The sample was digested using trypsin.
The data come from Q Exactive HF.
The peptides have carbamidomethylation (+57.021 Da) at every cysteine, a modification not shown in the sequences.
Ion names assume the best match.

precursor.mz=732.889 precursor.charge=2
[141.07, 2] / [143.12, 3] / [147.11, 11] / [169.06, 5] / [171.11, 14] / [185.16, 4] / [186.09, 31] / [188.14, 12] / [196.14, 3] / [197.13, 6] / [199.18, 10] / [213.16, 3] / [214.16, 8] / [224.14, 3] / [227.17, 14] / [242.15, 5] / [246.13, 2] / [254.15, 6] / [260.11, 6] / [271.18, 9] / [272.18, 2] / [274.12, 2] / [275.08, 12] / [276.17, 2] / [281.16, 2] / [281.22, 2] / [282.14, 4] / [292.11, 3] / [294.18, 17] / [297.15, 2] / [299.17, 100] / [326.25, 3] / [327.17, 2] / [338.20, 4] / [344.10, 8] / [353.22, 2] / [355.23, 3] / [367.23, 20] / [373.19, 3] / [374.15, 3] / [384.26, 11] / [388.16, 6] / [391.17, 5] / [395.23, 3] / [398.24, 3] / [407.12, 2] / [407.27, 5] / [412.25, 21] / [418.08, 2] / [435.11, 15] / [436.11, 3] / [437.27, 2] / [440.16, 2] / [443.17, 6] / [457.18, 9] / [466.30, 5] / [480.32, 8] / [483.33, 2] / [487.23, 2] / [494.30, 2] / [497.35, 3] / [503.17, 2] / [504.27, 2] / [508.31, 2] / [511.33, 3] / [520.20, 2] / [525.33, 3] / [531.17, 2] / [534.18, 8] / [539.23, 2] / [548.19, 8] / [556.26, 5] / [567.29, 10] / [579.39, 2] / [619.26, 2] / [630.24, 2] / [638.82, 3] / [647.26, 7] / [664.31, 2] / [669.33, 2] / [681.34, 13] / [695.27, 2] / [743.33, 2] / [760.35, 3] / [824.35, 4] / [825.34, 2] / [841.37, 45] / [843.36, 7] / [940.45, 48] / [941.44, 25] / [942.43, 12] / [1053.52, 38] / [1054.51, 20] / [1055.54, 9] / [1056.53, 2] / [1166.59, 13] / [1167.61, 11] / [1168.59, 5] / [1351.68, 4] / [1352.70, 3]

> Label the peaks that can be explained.
147.11 is y(1); 294.18 is y(2); 407.27 is y(3); 567.29 is y(4); 681.34 is y(5); 841.37 is y(6); 940.45 is y(7); 1053.52 is y(8); 1166.59 is y(9); 1351.68 is y(11); 171.11 is b(2); 299.17 is b(3); 412.25 is b(4); 525.33 is b(5); 276.17 is y(2)-18; 664.31 is y(5)-17; 824.35 is y(6)-17; 281.16 is b(3)-18; 282.14 is b(3)-17; 395.23 is b(4)-17; 508.31 is b(5)-17; 143.12 is a(2); 271.18 is a(3); 384.26 is a(4); 185.16 is int LV-28; 186.09 is int GQ; 199.18 is int LL-28; 213.16 is int LV; 214.16 is int QL-28; 227.17 is int LL; 242.15 is int QL; 246.13 is int CI-28; 260.11 is int VC; 274.12 is int CI; 275.08 is int CN; 373.19 is int LVC; 374.15 is int VCN; 388.16 is int NCI; 435.11 is int CNC; 487.23 is int LVCN; 534.18 is int VCNC; 548.19 is int CNCI

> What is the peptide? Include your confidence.
IGQLLVCNCIFK (prob. 0.99)

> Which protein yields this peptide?
Protein-glutamine gamma-glutamyltransferase 4 (TGM4, P49221), residues 599 to 610.

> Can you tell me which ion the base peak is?
Peak at m/z 299.17, assigned b(3): the first 3 residues (IGQ), charge 1+.

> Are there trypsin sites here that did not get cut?
Zero.

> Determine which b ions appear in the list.
b2, b3, b4 and b5.